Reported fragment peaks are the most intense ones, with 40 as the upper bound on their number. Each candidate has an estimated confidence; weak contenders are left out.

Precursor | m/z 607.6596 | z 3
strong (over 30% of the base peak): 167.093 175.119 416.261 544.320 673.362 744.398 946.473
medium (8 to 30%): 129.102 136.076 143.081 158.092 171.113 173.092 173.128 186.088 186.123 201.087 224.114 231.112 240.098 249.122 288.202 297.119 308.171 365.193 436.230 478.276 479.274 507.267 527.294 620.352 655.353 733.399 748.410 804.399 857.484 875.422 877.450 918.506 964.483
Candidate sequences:
- AAGLH(cam)LQESIAEQGALR: low
- (cam)-AAGLHLQESIAEQGALR: very low
Neutral mass: 1819.957 Da
What each peak is under the best match:
* 143.081 = b2
* 158.092 = y1-NH3
* 171.113 = int GL
* 173.092 = int AE-CO
* 175.119 = y1
* 186.088 = int QG
* 201.087 = int AE
* 288.202 = y2
* 308.171 = int LH(cam)
* 365.193 = int GLH(cam)
* 416.261 = y4
* 436.230 = int H(cam)LQ
* 478.276 = int GLH(cam)L
* 479.274 = a5
* 507.267 = b5
* 527.294 = y5-NH3
* 544.320 = y5
* 620.352 = b6
* 655.353 = y6-H2O
* 673.362 = y6
* 744.398 = y7
* 748.410 = b7
* 857.484 = y8
* 877.450 = b8
* 946.473 = b9-H2O
* 964.483 = b9

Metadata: The biological source of the sample is Escherichia coli. Peptides were generated by digestion with trypsin. Acquisition: HCD on Q Exactive.